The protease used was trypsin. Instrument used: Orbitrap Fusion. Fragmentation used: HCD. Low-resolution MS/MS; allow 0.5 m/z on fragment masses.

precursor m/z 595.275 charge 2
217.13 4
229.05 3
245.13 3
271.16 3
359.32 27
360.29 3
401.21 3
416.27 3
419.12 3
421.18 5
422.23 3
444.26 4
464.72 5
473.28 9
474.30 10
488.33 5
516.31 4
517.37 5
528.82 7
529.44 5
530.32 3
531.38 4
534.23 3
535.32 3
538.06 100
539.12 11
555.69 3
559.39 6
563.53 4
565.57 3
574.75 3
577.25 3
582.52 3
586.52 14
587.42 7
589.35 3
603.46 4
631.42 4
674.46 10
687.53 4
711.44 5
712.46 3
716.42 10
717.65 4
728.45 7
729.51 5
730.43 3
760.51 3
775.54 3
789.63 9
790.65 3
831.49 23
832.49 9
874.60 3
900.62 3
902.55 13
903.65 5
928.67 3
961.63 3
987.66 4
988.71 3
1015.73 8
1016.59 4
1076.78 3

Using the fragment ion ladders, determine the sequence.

Charge 2+ and m/z 595.275 put the neutral mass of the precursor at 1188.535 Da.

From a start of water plus a proton (19.018), the y ions read from the C-terminal end:
y? 359.32: +340.30 = a gap, left open
y? 474.30: +114.98 = D
y? 603.46: +129.16 = E
y? 674.46: +71.00 = A
y? 789.63: +115.17 = D
End of the y ladder to MH+: 399.91 = a gap, left open

The b-ion series, read from the N-terminus, with a start of 1.007 (one proton):
b? 516.31: +515.30 = a gap, left open
b? 716.42: +200.11 = possibly A + E, or C + P, or L/I + S, or T + V
b? 831.49: +115.07 = D
b? 902.55: +71.06 = A
b? 1015.73: +113.18 = L/I
From the last b ion to the whole peptide (MH+, less water): 155.80 = R

Combined: {399.91}DAEDALR. These steps give only the mass of each gap. I and L are not distinguished.

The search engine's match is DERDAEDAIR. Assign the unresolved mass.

399.91 Da is DER, whose residues add up to 400.171.
Its calculated mass is 1188.537 Da, and the precursor gives 1188.535.

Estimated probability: 0.99
Fragment ions: 359.32 = y3 | 360.29 = y3 M+1 | 473.28 = y8(2+) | 474.30 = y4 | 488.33 = a4 | 516.31 = b4 | 538.06 = y9(2+) | 559.39 = a5 | 586.52 = precursor-18(2+) | 603.46 = y5 | 674.46 = y6 | 716.42 = b6 | 789.63 = y7 | 790.65 = y7 M+1 | 831.49 = b7 | 832.49 = b7 M+1 | 902.55 = b8 | 903.65 = b8 M+1 | 928.67 = y8-17 | 1015.73 = b9 | 1016.59 = b9 M+1